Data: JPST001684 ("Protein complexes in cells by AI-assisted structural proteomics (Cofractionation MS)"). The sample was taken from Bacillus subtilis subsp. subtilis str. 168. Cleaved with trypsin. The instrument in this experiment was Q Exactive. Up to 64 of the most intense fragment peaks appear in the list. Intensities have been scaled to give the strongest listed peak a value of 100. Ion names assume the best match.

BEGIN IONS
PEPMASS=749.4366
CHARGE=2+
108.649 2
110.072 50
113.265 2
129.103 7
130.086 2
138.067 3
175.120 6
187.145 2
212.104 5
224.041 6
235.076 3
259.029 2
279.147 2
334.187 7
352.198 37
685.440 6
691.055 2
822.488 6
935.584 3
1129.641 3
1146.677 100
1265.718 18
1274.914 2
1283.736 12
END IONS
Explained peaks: y1 +R = 175.120 | y7 = 685.440 | y8 +H = 822.488 | y9 +I = 935.584 | y11 +PN = 1146.677 | y12 +H = 1283.736 | b3 +TLH = 352.198 | y11-NH3 = 1129.641 | b3-H2O = 334.187 | a2 = 187.145 | internal-PN = 212.104 | H immonium = 110.072
Suggested sequence: TLHPNIHGGLLAVR, good
Theoretical neutral mass: 1496.8576 Da
Matched intensity: 82%
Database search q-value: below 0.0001
Source protein: Bifunctional purine biosynthesis protein PurH (purH, P12048)
Location: 66-79
Neutral mass: 1496.859 Da
Stretches of unproven order: T1-L2, P4-N5, G8-V13